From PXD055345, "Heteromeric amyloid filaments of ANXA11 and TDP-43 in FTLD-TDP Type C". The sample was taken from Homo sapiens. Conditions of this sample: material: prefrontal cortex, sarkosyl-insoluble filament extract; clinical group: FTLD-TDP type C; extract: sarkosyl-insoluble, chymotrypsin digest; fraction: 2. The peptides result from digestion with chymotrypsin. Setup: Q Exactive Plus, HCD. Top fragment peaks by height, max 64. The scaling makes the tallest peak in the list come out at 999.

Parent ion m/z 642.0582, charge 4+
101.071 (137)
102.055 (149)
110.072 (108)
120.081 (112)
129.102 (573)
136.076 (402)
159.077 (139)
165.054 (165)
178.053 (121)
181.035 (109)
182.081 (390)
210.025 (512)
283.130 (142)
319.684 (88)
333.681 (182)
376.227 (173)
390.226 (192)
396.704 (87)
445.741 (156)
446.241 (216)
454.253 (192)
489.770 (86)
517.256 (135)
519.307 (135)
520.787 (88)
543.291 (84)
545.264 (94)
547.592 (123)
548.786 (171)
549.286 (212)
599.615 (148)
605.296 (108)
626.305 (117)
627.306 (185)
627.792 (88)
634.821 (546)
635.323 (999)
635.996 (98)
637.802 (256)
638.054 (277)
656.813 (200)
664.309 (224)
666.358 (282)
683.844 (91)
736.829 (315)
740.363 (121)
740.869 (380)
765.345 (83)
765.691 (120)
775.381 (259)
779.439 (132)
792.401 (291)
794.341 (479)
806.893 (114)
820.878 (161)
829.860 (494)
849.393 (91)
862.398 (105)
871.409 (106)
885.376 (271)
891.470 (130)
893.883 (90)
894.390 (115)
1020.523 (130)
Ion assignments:
m/z 549.286: y4
m/z 664.309: y5
m/z 792.401: y6
m/z 396.704: y6(2+)
m/z 891.470: y7
m/z 446.241: y7(2+)
m/z 1020.523: y8
m/z 656.813: y10(2+)
m/z 736.829: y11(2+)
m/z 794.341: y12(2+)
m/z 829.860: y13(2+)
m/z 893.883: y14(2+)
m/z 765.345: y18(3+)
m/z 159.077: b2
m/z 666.358: b6
m/z 333.681: b6(2+)
m/z 779.439: b7
m/z 390.226: b7(2+)
m/z 454.253: b8(2+)
m/z 489.770: b9(2+)
m/z 627.306: b11(2+)
m/z 775.381: y6-NH3
m/z 885.376: y14-NH3(2+)
m/z 519.307: b5-H2O
m/z 445.741: b8-NH3(2+)
m/z 637.802: parent-NH3(4+)
m/z 101.071: Q immonium
m/z 102.055: E immonium
m/z 110.072: H immonium
m/z 136.076: Y immonium
m/z 638.054: parent-NH3(4+) iso1
m/z 894.390: y14(2+) iso1
Peptide: TGIKHELQAN(+0.98)C(+57.02)YEEVKDRC(+57.02)TL, near certain, 99%
Error: +1.5 ppm
Intensity explained: 50%
Protein: Cofilin-1 (CFL1, P23528)
Residues: 129-149
Taxon: Homo sapiens